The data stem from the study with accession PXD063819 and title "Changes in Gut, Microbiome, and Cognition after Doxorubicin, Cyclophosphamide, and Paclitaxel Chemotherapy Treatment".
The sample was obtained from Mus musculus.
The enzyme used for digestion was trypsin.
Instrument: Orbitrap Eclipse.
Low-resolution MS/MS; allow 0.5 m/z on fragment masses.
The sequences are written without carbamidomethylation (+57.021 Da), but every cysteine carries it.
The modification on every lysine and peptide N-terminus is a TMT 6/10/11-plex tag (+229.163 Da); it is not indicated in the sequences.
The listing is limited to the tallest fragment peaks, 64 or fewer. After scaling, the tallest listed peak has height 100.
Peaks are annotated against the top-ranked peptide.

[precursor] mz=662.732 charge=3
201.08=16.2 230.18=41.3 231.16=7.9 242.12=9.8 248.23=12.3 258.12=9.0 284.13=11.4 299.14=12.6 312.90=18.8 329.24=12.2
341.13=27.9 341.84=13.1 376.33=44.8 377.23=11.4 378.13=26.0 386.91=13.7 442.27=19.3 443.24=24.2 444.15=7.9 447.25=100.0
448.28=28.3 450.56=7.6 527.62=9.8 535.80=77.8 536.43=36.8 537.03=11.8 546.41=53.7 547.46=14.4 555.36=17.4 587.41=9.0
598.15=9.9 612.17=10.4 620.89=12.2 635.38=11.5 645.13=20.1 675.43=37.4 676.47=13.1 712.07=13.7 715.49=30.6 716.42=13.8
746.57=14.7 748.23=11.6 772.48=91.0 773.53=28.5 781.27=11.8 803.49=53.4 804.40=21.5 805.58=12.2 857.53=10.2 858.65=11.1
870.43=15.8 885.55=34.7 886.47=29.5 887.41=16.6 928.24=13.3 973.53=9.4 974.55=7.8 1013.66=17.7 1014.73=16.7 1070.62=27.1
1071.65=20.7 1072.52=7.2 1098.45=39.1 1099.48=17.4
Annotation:
m/z 376.33: y1 +K
m/z 447.25: y2 +A
m/z 546.41: y3 +V
m/z 675.43: y4 +E
m/z 746.57: y5 +A
m/z 803.49: y6 +G
m/z 973.53: y8 +GL
m/z 329.24: b1 +V
m/z 442.27: b2 +L
m/z 555.36: b3 +L
m/z 715.49: b4 +C
m/z 772.48: b5 +G
m/z 885.55: b6 +L
m/z 1013.66: b7 +Q
m/z 1070.62: b8 +G
m/z 535.80: b8++
m/z 620.89: b10++ +LG
m/z 450.56: y7-NH3++
m/z 712.07: b12-H2O++
m/z 857.53: a6
m/z 377.23: y1 isotope
m/z 448.28: y2 isotope
m/z 547.46: y3 isotope
m/z 676.47: y4 isotope
m/z 773.53: b5 isotope
m/z 804.40: y6 isotope
m/z 1071.65: b8 isotope
Ranking: {"VLLCGLQGLGAEVAK": "firm"}
Mods: only the fixed ones | Chemical formula: C83[13C]8H158N20[15N]2O24S | Calculated monoisotopic mass: 1985.1749 Da | Share of listed intensity explained: 58% | Cleavages seen: 14 of 14 | Precursor neutral mass: 1985.174 Da